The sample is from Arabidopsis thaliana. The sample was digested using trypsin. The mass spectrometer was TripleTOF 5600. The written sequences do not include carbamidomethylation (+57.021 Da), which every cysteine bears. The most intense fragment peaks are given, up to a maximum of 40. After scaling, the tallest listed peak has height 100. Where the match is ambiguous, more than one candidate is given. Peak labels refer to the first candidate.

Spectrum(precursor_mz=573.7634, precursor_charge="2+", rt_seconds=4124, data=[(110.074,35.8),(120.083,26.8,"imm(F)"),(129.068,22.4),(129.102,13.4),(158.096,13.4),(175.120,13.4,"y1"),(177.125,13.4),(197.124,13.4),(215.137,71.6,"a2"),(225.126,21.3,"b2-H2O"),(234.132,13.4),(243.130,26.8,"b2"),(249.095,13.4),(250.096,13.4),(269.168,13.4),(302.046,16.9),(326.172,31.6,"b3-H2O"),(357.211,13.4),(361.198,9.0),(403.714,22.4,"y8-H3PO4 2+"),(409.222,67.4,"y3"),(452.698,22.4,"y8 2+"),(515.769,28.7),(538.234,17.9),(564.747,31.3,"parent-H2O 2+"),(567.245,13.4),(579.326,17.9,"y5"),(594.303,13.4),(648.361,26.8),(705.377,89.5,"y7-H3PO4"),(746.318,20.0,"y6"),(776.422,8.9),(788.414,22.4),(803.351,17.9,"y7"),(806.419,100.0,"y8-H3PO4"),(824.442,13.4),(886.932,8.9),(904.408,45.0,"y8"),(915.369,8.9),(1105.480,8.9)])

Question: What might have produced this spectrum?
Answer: EITGS(ph)GIFSR
Match probability: 99%